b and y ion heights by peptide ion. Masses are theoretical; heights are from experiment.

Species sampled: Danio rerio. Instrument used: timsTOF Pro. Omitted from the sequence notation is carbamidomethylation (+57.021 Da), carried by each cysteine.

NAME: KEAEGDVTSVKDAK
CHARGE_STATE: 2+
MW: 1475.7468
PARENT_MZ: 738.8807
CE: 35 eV
m/z (Th)	relative abundance	ion
218.150	42	y_2+
258.145	28	b_2+
329.182	51	b_3+
333.177	100	y_3+
458.225	20	b_4+
461.272	26	y_4+
515.246	53	b_5+
560.340	47	y_5+
630.273	87	b_6+
647.372	46	y_6+
729.341	52	b_7+
748.420	32	y_7+
830.389	9	b_8+
847.488	36	y_8+
917.421	58	b_9+
962.515	22	y_9+
1016.490	11	b_10+
1019.537	40	y_10+
1148.579	20	y_11+
1219.616	48	y_12+
1259.611	44	b_12+
1348.659	9	y_13+

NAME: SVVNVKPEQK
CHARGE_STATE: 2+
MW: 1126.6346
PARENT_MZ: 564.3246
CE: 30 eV
m/z (Th)	relative abundance	ion
187.108	74	b_2+
275.171	58	y_2+
286.176	30	b_3+
400.219	25	b_4+
404.214	67	y_3+
499.287	66	b_5+
501.267	100	y_4+
627.382	58	b_6+
629.362	11	y_5+
724.435	12	b_7+
728.430	87	y_6+
842.473	70	y_7+
853.478	48	b_8+
941.541	49	y_8+
981.536	26	b_9+

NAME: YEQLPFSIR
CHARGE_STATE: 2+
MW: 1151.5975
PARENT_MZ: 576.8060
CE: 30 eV
m/z (Th)	relative abundance	ion
288.203	34	y_2+
293.113	100	b_2+
375.235	29	y_3+
421.172	30	b_3+
522.303	90	y_4+
534.256	47	b_4+
619.356	87	y_5+
732.440	43	y_6+
860.499	56	y_7+
989.541	39	y_8+

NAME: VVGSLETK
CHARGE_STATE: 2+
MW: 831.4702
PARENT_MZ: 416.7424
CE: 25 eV
m/z (Th)	relative abundance	ion
248.160	15	y_2+
377.203	15	y_3+
490.287	32	y_4+
577.319	21	y_5+
634.341	100	y_6+
733.409	31	y_7+

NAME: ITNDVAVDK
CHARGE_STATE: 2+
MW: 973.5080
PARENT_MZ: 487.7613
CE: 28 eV
m/z (Th)	relative abundance	ion
215.139	64	b_2+
262.140	100	y_2+
432.245	17	y_4+
531.314	72	y_5+
646.341	84	y_6+
760.384	34	y_7+
861.431	34	y_8+

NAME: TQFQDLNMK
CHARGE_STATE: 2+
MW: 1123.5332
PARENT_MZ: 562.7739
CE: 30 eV
m/z (Th)	relative abundance	ion
230.114	27	b_2+
278.153	18	y_2+
377.182	68	b_3+
392.196	79	y_3+
505.241	13	b_4+
505.280	47	y_4+
620.267	42	b_5+
620.307	100	y_5+
733.352	8	b_6+
748.366	96	y_6+
847.394	6	b_7+
895.434	61	y_7+

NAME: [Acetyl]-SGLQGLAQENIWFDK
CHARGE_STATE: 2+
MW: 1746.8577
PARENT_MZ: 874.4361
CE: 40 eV
m/z (Th)	relative abundance	ion
262.140	8	y_2+
300.155	10	b_3+
409.208	26	y_3+
428.214	19	b_4+
485.235	100	b_5+
595.287	50	y_4+
598.320	27	b_6+
669.357	16	b_7+
708.372	21	y_5+
797.415	2	b_8+
822.414	16	y_6+
926.458	2	b_9+
951.457	22	y_7+
1040.501	6	b_10+
1079.516	22	y_8+
1150.553	34	y_9+
1153.585	3	b_11+
1263.637	9	y_10+
1320.658	13	y_11+
1448.717	5	y_12+

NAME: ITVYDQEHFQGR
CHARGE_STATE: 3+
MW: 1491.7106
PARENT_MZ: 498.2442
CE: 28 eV
m/z (Th)	relative abundance	ion
215.139	18	b_2+
322.667	84	y_5++
360.199	23	y_3+
451.217	32	y_7++
507.267	75	y_4+
508.731	100	y_8++
567.267	19	b_9++
590.263	29	y_9++
592.298	24	b_5+
631.296	41	b_10++
639.797	31	y_10++
644.326	42	y_5+
690.321	35	y_11++
720.356	7	b_6+
773.369	33	y_6+
849.399	7	b_7+
901.427	21	y_7+
1016.454	7	y_8+
1179.518	7	y_9+

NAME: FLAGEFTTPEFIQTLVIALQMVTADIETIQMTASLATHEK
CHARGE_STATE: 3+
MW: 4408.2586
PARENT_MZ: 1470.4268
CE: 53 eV
m/z (Th)	relative abundance	ion
332.197	42	b_3+
518.261	35	b_5+
585.299	80	y_5+
665.329	60	b_6+
665.345	55	y_12++
698.383	53	y_6+
766.377	22	b_7+
836.932	40	y_15++
867.425	20	b_8+
894.446	100	y_16++
1095.543	16	y_20++
1159.572	49	y_21++
1353.672	58	b_12+
1464.775	82	y_27++

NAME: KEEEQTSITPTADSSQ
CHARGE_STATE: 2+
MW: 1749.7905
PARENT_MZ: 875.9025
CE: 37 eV
m/z (Th)	relative abundance	ion
234.108	30	y_2+
321.140	37	y_3+
387.187	30	b_3+
436.167	24	y_4+
507.205	41	y_5+
516.230	24	b_4+
608.252	9	y_6+
644.289	31	b_5+
705.305	100	y_7+
745.336	20	b_6+
806.353	10	y_8+
832.368	53	b_7+
945.452	44	b_8+
1046.500	55	b_9+
1107.516	20	y_11+
1244.600	11	b_11+
1430.665	27	b_13+

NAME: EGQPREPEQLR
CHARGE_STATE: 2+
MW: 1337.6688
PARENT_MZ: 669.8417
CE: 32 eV
m/z (Th)	relative abundance	ion
288.203	56	y_2+
315.130	57	b_3+
416.262	81	y_3+
568.284	51	b_5+
642.357	100	y_5+
697.326	25	b_6+
771.400	14	y_6+
794.379	25	b_7+
923.422	18	b_8+
1051.480	57	b_9+
1164.564	36	b_10+

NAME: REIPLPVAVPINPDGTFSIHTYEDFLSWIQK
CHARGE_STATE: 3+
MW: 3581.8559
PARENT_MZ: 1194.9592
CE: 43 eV
m/z (Th)	relative abundance	ion
388.255	59	y_3+
399.235	79	b_3+
403.250	61	b_7++
574.335	96	y_4+
609.372	62	b_5+
774.451	41	y_6+
783.883	82	y_12++
909.001	16	b_17++
952.517	100	b_18++
975.599	91	b_9+
1036.510	64	y_17++
1036.546	75	y_8+
1077.589	68	b_20++
1209.644	77	b_22++
1299.778	34	b_12+
1304.640	70	y_22++